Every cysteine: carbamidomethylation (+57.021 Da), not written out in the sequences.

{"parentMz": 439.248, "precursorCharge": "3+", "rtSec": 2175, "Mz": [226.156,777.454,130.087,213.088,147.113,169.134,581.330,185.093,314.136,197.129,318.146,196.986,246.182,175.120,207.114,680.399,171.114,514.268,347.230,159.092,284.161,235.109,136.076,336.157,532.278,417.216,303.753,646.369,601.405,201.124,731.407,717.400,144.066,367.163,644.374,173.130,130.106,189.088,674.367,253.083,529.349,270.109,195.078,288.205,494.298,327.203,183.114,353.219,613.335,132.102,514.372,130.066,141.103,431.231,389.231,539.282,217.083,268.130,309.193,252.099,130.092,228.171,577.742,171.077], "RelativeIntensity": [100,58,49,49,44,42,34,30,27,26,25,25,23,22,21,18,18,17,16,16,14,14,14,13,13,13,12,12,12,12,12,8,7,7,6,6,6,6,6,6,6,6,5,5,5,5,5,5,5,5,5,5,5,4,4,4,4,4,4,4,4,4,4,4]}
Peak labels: {"y1 +K": 147.113, "y2 +V": 246.182, "y3 +T": 347.230, "y4 +F": 494.298, "y5 +S": 581.330, "y6 +V": 680.399, "y7 +P": 777.454, "y7 2+": 389.231, "b2 +PD": 213.088, "b3 +T": 314.136, "b5 +PK": 539.282, "y1-NH3": 130.087, "y2-H2O": 228.171, "b2-H2O": 195.078, "b7-H2O": 717.400, "a2": 185.093, "int PVS": 284.161, "int TPK-H2O": 309.193, "int SFT-H2O": 318.146, "int TPK": 327.203, "int SFT": 336.157, "int PVSF": 431.231, "int PVSFT": 532.278}
What it could be:
1) PDTPKPVSFTVK - 0.99
Modified residues: none
Elemental formula: C61H98N14O18
Calculated mass: 1314.7184 Da
Matched intensity: 47%
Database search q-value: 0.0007
Neutral mass: 1314.722 Da
Residues whose order the peaks leave open: P1-D2, P4-K5

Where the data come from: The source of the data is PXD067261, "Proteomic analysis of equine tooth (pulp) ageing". Sample organism: Equus caballus. Experimental condition: material: dental pulp of cheek tooth; extract: guanidine hydrochloride extract. The proteins were cleaved with trypsin. Note that the instrument was Q Exactive HF.